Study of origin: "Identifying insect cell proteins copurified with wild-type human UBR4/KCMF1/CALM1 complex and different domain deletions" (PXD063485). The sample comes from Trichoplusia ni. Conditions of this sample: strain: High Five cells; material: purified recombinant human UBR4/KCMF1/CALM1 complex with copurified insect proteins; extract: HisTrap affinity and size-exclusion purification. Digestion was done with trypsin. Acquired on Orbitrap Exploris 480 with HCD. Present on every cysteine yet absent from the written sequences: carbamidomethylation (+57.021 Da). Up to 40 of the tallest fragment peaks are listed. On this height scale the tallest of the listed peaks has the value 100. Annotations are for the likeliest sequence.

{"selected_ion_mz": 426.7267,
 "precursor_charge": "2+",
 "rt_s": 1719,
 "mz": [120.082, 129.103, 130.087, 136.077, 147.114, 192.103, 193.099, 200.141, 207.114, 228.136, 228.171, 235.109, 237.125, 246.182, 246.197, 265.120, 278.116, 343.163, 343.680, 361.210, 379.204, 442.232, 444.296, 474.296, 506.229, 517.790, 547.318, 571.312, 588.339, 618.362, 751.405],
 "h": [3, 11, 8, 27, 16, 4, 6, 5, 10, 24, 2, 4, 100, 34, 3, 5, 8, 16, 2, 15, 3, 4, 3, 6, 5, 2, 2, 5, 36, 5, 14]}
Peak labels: 237.125 a2 | 588.339 y5 | 246.182 y2 | 136.077 Imm-Y | 228.136 internal NL | 147.114 y1 | 343.163 internal NLD | 361.210 y3 | 751.405 y6 | 129.103 y1-H2O | 278.116 internal YN | 130.087 y1-NH3 | 474.296 y4 | 506.229 internal YNLD | 200.141 internal NL-CO | 571.312 y5-NH3 | 265.120 b2 | 442.232 internal NLDV | 228.171 y2-H2O
Best match: TYNLDVK - near certain
PTMs: none
Calculated mass: 851.4389 Da
Precursor mass error: -0.0 ppm
Matched intensity: 88%
Bond coverage: 6 of 6
Source protein: procollagen-proline 4-dioxygenase (LOC113497383, A0A7E5VX81)
Location: 146-152
Observed mass: 851.439 Da